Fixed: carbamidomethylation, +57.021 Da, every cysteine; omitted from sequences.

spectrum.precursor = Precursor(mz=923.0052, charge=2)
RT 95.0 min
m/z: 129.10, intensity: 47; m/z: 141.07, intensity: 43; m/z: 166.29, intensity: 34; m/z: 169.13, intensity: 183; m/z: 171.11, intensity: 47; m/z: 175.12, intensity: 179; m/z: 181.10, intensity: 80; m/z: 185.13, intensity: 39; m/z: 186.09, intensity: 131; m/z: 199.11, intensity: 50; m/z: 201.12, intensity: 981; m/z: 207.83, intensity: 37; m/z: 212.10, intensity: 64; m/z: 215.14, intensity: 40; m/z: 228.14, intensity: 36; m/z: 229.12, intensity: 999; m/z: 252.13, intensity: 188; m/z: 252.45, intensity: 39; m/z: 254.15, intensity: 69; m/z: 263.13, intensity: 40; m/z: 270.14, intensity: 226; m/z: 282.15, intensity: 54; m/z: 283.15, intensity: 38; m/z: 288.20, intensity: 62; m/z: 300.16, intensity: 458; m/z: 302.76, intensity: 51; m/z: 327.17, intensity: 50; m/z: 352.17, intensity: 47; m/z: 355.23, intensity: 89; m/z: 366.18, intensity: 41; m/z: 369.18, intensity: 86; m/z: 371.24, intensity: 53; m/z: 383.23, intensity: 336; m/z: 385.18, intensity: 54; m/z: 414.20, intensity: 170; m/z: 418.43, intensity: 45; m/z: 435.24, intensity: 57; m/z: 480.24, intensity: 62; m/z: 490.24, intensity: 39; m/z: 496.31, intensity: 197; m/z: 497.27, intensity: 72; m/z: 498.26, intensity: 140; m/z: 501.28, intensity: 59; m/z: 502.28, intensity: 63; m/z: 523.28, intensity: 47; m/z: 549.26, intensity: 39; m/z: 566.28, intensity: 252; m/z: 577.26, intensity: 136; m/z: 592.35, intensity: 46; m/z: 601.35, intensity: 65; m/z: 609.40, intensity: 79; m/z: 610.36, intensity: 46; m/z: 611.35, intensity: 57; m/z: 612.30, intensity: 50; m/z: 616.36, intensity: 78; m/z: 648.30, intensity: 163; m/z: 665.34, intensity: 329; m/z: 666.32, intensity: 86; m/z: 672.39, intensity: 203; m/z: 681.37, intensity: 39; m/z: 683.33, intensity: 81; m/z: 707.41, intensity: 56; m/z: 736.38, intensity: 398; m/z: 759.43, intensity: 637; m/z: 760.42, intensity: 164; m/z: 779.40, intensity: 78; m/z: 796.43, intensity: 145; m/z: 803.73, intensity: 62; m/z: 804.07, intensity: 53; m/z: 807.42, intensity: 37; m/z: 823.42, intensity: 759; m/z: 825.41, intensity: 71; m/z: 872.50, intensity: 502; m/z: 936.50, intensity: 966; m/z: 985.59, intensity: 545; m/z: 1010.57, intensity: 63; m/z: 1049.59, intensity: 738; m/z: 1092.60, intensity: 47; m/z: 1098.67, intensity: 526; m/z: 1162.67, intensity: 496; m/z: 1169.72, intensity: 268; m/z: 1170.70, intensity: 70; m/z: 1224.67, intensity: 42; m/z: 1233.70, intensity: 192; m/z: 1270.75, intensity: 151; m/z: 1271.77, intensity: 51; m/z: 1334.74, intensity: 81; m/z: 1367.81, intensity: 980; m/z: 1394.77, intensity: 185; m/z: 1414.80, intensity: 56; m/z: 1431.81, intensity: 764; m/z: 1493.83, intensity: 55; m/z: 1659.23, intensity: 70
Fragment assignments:
175.12 → y1+
288.20 → y2+
435.24 → y3+
566.28 → y4+
665.34 → y5+
736.38 → y6+
823.42 → y7+
936.50 → y8+
1049.59 → y9+
1162.67 → y10+
1233.70 → y11+
1334.74 → y12+
1431.81 → y13+
229.12 → b2+
300.16 → b3+
414.20 → b4+
612.30 → b6+
683.33 → b7+
796.43 → b8+
371.24 → y3-CH4SO+
502.28 → y4-CH4SO+
601.35 → y5-CH4SO+
672.39 → y6-CH4SO+
872.50 → y8-CH4SO+
985.59 → y9-CH4SO+
1098.67 → y10-CH4SO+
1270.75 → y12-CH4SO+
1367.81 → y13-CH4SO+
1414.80 → y13-NH3+
707.41 → y13-H2O++
282.15 → b3-H2O+
779.40 → b8-NH3+
1092.60 → b11-NH3+
201.12 → a2+
171.11 → int AV
181.10 → int PT-H2O
185.13 → int LA
186.09 → int AN
199.11 → int PT
212.10 → int NP
252.13 → int PTA-H2O
270.14 → int PTA
383.23 → int PTAL
496.31 → int PTALL
609.40 → int PTALLL
ID: DLANPTALLLSAVMM[Oxidation]LR
Conf.: 95%
Close rivals: nothing close
Modified residues: oxidation on M15; Chemical formula: C80H141N21O24S2; Calculated monoisotopic mass: 1843.9900 Da; Intensity explained: 76%; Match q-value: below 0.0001; Species: Drosophila melanogaster; Residues whose order the peaks leave open: D1-L2

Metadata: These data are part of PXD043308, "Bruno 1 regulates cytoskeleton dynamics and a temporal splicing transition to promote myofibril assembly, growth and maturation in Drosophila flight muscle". The sample material stems from Drosophila melanogaster. Sample conditions: material: flight muscle. Protease: trypsin. Note that the data were acquired on Q Exactive HF with HCD fragmentation.